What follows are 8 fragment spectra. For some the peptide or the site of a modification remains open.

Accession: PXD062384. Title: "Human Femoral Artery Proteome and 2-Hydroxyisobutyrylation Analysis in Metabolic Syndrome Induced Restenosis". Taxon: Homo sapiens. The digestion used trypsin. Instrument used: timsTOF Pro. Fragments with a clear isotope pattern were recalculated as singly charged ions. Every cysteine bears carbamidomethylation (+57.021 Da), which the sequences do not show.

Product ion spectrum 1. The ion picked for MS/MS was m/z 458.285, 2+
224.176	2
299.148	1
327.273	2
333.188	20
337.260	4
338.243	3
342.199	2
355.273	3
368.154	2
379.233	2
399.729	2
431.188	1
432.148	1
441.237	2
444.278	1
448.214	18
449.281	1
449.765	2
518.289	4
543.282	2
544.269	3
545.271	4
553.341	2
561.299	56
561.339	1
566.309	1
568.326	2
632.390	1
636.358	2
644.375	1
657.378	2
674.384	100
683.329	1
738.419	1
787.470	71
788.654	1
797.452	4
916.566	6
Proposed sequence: KLILDSAR - probable, 95%
Elemental formula: C40H74N12O12
Calculated monoisotopic mass: 914.5549 Da
Bonds covered: 5 of 7
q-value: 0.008
Order not fixed by the main ion series: S6-R8
Fragment annotation:
224.176	2	b2-H2O
299.148	1	?
327.273	2	a3
333.188	20	y3
337.260	4	b3-H2O
338.243	3	b3-NH3
342.199	2	?
355.273	3	b3
368.154	2	?
379.233	2	?
399.729	2	?
431.188	1	y4-NH3
432.148	1	?
441.237	2	?
444.278	1	?
448.214	18	y4
449.281	1	parent-H2O++
449.765	2	?
518.289	4	?
543.282	2	y5-H2O
544.269	3	y5-NH3
545.271	4	?
553.341	2	?
561.299	56	y5
561.339	1	?
566.309	1	?
568.326	2	?
632.390	1	?
636.358	2	?
644.375	1	?
657.378	2	?
674.384	100	y6
683.329	1	?
738.419	1	?
787.470	71	y7
788.654	1	?
797.452	4	?
916.566	6	?

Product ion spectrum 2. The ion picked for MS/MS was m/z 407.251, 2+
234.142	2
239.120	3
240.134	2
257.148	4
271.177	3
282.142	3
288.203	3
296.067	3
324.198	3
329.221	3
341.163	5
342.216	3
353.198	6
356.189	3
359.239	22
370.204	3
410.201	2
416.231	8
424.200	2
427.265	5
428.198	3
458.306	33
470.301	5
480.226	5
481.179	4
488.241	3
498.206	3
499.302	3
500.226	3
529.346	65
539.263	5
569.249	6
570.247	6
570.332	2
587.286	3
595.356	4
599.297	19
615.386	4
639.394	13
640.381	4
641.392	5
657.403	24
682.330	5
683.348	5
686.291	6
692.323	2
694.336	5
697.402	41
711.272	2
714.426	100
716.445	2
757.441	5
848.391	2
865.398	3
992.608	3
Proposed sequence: VGQAVALR - confident, 99%
Elemental formula: C35H64N12O10
Calculated monoisotopic mass: 812.4868 Da
Bonds covered: 6 of 7
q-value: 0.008
Order not fixed by the main ion series: L7-R8
Fragment annotation:
234.142	2	?
239.120	3	?
240.134	2	?
257.148	4	?
271.177	3	y2-NH3
282.142	3	?
288.203	3	y2
296.067	3	?
324.198	3	?
329.221	3	?
341.163	5	?
342.216	3	y3-NH3
353.198	6	?
356.189	3	b4
359.239	22	y3
370.204	3	?
410.201	2	?
416.231	8	?
424.200	2	?
427.265	5	?
428.198	3	?
458.306	33	y4
470.301	5	?
480.226	5	?
481.179	4	?
488.241	3	?
498.206	3	?
499.302	3	?
500.226	3	?
529.346	65	y5
539.263	5	?
569.249	6	?
570.247	6	?
570.332	2	?
587.286	3	?
595.356	4	?
599.297	19	?
615.386	4	?
639.394	13	?
640.381	4	y6-NH3
641.392	5	?
657.403	24	y6
682.330	5	?
683.348	5	?
686.291	6	?
692.323	2	?
694.336	5	?
697.402	41	y7-NH3
711.272	2	?
714.426	100	y7
716.445	2	?
757.441	5	?
848.391	2	?
865.398	3	?
992.608	3	?

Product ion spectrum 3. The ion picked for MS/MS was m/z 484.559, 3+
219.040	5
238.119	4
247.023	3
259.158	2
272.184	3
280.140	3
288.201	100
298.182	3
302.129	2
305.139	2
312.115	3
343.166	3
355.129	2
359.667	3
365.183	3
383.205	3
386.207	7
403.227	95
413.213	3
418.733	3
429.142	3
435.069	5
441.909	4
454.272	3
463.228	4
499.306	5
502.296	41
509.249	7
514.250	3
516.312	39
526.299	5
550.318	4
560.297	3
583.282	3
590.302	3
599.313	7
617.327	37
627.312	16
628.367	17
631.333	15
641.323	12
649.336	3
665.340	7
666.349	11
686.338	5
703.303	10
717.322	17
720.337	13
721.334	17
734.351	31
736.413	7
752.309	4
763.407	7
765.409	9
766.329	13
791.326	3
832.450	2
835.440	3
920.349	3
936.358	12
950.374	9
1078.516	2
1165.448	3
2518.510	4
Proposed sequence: no peptide assigned

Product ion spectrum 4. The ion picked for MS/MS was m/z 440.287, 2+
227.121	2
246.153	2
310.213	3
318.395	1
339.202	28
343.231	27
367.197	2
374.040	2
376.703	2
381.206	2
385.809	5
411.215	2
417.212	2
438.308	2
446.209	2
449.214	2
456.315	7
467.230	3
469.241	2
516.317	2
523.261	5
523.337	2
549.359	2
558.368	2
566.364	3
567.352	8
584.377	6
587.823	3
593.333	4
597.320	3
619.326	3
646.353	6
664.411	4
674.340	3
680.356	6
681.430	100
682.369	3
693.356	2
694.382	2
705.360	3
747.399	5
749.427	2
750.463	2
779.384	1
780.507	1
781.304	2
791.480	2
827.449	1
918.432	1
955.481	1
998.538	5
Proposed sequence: VVPQIPVK - probable, 95%
Elemental formula: C42H74N10O10
Calculated monoisotopic mass: 878.5589 Da
Bonds covered: 5 of 7
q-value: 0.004
Order not fixed by the main ion series: P6-K8
Fragment annotation:
227.121	2	?
246.153	2	?
310.213	3	int. IPV
318.395	1	?
339.202	28	int. PQI
343.231	27	y3
367.197	2	?
374.040	2	?
376.703	2	?
381.206	2	?
385.809	5	?
411.215	2	?
417.212	2	?
438.308	2	y4-H2O
446.209	2	?
449.214	2	?
456.315	7	y4
467.230	3	?
469.241	2	?
516.317	2	?
523.261	5	?
523.337	2	?
549.359	2	?
558.368	2	?
566.364	3	?
567.352	8	y5-NH3
584.377	6	y5
587.823	3	?
593.333	4	?
597.320	3	?
619.326	3	?
646.353	6	?
664.411	4	y6-NH3
674.340	3	?
680.356	6	?
681.430	100	y6
682.369	3	?
693.356	2	?
694.382	2	?
705.360	3	?
747.399	5	?
749.427	2	?
750.463	2	?
779.384	1	?
780.507	1	y7
781.304	2	?
791.480	2	?
827.449	1	?
918.432	1	?
955.481	1	?
998.538	5	?

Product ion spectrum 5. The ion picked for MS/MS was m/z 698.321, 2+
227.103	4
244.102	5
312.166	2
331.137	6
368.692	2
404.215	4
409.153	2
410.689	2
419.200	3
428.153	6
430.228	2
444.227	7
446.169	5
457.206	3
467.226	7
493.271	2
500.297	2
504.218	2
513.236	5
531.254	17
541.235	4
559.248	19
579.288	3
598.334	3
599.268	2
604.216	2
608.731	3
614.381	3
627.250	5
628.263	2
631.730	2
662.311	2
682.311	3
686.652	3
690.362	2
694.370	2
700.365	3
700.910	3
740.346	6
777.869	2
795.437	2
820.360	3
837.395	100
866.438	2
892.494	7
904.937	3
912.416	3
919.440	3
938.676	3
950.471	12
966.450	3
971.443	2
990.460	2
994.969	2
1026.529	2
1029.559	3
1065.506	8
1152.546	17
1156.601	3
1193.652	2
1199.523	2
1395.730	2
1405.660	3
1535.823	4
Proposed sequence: not identified

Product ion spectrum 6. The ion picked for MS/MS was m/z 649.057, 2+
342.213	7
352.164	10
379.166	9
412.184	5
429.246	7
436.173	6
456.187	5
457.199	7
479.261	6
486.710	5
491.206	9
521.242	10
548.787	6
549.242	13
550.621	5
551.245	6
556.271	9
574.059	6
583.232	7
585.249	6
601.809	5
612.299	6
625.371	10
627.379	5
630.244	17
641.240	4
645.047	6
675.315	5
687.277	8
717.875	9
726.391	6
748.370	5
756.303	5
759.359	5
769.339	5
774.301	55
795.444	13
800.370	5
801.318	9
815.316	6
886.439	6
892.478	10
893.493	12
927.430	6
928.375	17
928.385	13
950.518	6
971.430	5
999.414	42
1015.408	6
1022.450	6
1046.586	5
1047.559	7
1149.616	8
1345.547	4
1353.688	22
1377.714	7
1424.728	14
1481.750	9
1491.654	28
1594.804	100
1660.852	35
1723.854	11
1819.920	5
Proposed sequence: unassigned

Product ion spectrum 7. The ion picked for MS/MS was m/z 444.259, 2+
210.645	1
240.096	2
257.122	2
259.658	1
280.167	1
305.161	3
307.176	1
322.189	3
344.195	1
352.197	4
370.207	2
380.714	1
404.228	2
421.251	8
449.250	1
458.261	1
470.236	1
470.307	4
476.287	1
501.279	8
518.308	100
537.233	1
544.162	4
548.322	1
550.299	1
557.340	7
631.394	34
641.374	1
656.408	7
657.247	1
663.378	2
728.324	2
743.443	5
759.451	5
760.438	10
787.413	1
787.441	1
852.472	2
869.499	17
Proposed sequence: QQIPVFR - probable, 90%
Elemental formula: C41H66N12O10
Calculated monoisotopic mass: 886.5025 Da
Bonds covered: 5 of 6
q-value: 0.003
Order not fixed by the main ion series: F6-R7
Fragment annotation:
210.645	1	?
240.096	2	b2-NH3
257.122	2	b2
259.658	1	y4++
280.167	1	?
305.161	3	y2-NH3
307.176	1	?
322.189	3	y2
344.195	1	int. PVF
352.197	4	b3-H2O
370.207	2	b3
380.714	1	?
404.228	2	y3-NH3
421.251	8	y3
449.250	1	b4-H2O
458.261	1	?
470.236	1	?
470.307	4	?
476.287	1	?
501.279	8	y4-NH3
518.308	100	y4
537.233	1	?
544.162	4	?
548.322	1	b5-H2O
550.299	1	?
557.340	7	?
631.394	34	y5
641.374	1	?
656.408	7	?
657.247	1	?
663.378	2	?
728.324	2	?
743.443	5	?
759.451	5	y6
760.438	10	?
787.413	1	?
787.441	1	?
852.472	2	?
869.499	17	?

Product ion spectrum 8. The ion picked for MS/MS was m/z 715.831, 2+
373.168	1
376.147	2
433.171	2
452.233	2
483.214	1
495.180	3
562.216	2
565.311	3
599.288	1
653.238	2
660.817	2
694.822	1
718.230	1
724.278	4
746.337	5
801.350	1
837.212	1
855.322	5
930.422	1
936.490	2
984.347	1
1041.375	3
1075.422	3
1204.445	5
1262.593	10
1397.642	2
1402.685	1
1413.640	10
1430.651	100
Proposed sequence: no peptide assigned